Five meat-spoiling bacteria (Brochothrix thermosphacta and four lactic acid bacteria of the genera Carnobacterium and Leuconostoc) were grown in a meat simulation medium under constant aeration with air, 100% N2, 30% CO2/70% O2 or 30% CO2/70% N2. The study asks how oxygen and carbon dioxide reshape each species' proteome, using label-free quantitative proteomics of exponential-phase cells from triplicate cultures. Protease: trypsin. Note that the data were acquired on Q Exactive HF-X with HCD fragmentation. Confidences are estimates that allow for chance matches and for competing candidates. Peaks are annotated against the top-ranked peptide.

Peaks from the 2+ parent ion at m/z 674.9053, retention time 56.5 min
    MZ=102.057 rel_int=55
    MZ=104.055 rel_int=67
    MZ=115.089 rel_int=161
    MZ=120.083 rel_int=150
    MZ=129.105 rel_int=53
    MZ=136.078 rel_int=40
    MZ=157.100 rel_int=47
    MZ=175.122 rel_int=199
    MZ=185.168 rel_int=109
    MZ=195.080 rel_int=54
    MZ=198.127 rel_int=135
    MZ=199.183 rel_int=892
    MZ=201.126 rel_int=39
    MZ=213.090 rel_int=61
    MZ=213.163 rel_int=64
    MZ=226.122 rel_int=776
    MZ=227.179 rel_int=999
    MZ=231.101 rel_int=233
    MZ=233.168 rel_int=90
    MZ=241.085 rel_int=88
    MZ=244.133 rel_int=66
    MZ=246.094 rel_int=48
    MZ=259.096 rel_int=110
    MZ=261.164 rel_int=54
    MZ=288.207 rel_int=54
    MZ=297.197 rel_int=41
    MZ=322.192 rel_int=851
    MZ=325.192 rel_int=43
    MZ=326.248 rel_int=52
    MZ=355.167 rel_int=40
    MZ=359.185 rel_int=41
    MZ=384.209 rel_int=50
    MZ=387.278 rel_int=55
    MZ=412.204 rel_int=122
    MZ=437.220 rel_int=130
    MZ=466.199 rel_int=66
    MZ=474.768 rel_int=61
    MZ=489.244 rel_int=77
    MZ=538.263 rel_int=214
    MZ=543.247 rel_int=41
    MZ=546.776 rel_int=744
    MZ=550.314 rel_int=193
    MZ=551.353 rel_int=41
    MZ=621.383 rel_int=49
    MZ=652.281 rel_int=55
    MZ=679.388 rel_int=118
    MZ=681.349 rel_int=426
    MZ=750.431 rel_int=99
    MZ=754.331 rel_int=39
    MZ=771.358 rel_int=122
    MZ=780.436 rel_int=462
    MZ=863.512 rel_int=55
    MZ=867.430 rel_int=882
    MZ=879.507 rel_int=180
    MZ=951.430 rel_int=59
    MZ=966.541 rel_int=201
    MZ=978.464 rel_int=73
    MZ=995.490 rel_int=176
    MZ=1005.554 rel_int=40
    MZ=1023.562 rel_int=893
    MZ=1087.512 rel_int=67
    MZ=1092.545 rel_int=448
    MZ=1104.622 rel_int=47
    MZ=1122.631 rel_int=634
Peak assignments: [(227.18, "b2+"), (1023.56, "y9+"), (199.18, "a2+"), (226.12, "int VGS-H2O"), (1122.63, "y10+"), (780.44, "y6+"), (966.54, "y8+"), (175.12, "y1+"), (879.51, "y7+"), (679.39, "y5+"), (244.13, "int VGS"), (474.77, "y8-H2O++"), (387.28, "y3+"), (102.06, "immonium E"), (288.21, "y2+"), (326.25, "b3+"), (1104.62, "y10-H2O+"), (136.08, "immonium Y"), (1005.55, "y9-H2O+")]
Leading candidate: LLVGSVTEYVIR - confident, 99%
PTMs: none | Chemical formula: C62H105N15O18 | Mass error: +14.7 ppm | Share of listed intensity explained: 46% | Bond coverage: 9 of 11 | Organism: Brochothrix thermosphacta
Probably co-isolated: EEPQWMLDFR/2 at m/z 675.82, with b2+ 259.10, y2+ 322.19, y3+ 437.22, y5+ 681.35, y6+ 867.43, y7+ 995.49, y8+ 1092.55